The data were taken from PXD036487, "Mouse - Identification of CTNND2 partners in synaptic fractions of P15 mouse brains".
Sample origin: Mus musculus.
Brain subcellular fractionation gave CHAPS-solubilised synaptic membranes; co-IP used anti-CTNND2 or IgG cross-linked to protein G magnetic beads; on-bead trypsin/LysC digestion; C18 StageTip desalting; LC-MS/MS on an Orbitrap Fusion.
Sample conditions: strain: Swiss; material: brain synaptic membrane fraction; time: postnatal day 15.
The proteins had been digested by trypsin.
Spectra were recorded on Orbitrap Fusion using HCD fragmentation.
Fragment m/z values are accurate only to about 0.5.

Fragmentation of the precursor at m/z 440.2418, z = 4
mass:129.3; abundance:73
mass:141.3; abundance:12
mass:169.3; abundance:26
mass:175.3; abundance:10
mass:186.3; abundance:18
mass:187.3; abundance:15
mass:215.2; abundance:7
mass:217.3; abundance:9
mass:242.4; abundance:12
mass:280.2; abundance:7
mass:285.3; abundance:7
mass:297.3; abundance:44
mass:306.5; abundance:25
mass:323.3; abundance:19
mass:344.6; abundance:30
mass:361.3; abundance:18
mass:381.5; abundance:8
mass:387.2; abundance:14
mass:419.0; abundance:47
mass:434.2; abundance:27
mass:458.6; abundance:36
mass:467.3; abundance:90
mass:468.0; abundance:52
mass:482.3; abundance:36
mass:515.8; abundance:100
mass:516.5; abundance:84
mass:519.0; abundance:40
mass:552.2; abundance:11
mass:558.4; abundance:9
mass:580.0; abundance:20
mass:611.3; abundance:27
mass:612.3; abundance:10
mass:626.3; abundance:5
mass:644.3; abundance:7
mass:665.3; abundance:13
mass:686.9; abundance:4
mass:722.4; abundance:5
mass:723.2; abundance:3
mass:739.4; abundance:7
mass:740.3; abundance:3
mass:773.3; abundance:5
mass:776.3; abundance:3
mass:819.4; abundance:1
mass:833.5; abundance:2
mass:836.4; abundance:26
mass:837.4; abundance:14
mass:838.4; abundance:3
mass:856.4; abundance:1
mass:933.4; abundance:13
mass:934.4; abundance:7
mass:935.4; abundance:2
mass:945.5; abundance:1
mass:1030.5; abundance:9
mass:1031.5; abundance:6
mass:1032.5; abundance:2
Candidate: EGQATLKPPPQHLWR
Probability: 99%
Also possible: none
PTMs: none; Formula: C80H124N24O21; Calculated mass: 1756.9373 Da; Precursor mass error: +0.5 ppm; Matched intensity: 51%; Bonds covered: 10 of 14; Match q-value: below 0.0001; Source protein: 3',5'-cyclic-AMP phosphodiesterase 4A (Pde4a, O89084); Observed mass: 1756.938 Da
Peak identities: 175.3 y(1), 361.3 y(2), 611.3 y(4), 739.4 y(5), 836.4 y(6), 419.0 y(6)++, 933.4 y(7), 467.3 y(7)++, 1030.5 y(8), 515.8 y(8)++, 344.6 y(8)+++, 580.0 y(9)++, 387.2 y(9)+++, 686.9 y(11)++, 458.6 y(11)+++, 482.3 y(12)+++, 306.5 y(4)++ or y(7)-NH3+++, 612.3 y(4) 13C, 740.3 y(5) 13C, 837.4 y(6) 13C, 934.4 y(7) 13C, 1031.5 y(8) 13C